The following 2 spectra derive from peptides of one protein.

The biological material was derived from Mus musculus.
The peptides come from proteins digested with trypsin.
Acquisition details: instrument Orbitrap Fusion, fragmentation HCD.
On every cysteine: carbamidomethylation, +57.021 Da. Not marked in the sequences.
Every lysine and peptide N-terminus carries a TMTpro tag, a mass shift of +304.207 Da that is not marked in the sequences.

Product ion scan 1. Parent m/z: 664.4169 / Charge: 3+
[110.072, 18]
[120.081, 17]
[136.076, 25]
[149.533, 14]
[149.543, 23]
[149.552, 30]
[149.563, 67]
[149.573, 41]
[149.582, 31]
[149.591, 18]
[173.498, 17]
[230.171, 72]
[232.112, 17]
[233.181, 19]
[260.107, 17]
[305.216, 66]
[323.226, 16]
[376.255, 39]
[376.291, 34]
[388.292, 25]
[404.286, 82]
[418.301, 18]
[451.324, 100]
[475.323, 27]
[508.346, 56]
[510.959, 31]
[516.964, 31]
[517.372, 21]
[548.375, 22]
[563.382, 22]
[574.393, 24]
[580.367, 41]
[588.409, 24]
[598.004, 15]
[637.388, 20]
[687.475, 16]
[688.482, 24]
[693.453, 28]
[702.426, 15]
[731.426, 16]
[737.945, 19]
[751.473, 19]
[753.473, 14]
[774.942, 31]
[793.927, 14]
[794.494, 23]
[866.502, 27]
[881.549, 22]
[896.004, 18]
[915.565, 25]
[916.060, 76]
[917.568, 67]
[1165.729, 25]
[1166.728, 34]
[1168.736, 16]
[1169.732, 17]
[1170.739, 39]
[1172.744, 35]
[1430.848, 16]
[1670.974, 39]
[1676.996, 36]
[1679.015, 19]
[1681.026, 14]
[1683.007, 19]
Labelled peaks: 451.324 -> y1, 404.286 -> b1, 305.216 -> cleaved tag, 580.367 -> y2, 376.291 -> a1, 693.453 -> y3, 866.502 -> b5, 136.076 -> immonium Y, 588.409 -> b3, 794.494 -> y8^2+, 563.382 -> y4^2+, 517.372 -> b2, 751.473 -> b4, 737.945 -> y7^2+, 702.426 -> y6^2+
Peptide call: VLAYDKLEK - 0.99

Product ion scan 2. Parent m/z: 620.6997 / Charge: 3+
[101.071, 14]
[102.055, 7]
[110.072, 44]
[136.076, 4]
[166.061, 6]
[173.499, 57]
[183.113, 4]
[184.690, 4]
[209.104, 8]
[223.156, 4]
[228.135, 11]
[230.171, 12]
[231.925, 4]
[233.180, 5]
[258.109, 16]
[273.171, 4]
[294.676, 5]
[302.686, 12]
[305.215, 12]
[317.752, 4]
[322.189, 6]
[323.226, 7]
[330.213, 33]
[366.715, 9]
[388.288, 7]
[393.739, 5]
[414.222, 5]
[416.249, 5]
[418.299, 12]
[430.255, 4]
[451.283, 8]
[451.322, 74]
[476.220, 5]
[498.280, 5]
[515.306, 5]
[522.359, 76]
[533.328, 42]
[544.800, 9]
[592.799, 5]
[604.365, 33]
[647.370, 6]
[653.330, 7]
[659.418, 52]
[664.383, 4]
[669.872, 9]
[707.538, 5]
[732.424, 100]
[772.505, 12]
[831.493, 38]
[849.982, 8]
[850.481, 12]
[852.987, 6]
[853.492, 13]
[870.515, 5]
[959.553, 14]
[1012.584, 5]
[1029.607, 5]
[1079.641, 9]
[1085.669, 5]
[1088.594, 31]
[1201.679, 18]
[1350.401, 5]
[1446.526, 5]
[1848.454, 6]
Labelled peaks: 732.424 -> b4, 522.359 -> y2, 451.322 -> y1, 659.418 -> y3, 110.072 -> immonium H, 533.328 -> b2, 831.493 -> b5, 330.213 -> y3^2+, 604.365 -> b3, 1088.594 -> b7, 1201.679 -> b8, 258.109 -> int QE, 959.553 -> b6, 101.071 -> immonium Q, 418.299 -> b1, 305.215 -> cleaved tag, 772.505 -> y4, 228.135 -> int QV, 669.872 -> b9^2+, 209.104 -> int HA, 102.055 -> immonium E, 322.189 -> int LHA, 1029.607 -> y6, 515.306 -> y6^2+, 1012.584 -> y6-17, 664.383 -> y9^2+
Peptide call: LDAQVQELHAK - 0.99

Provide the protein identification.
Myosin-10 (Myh10, Q61879).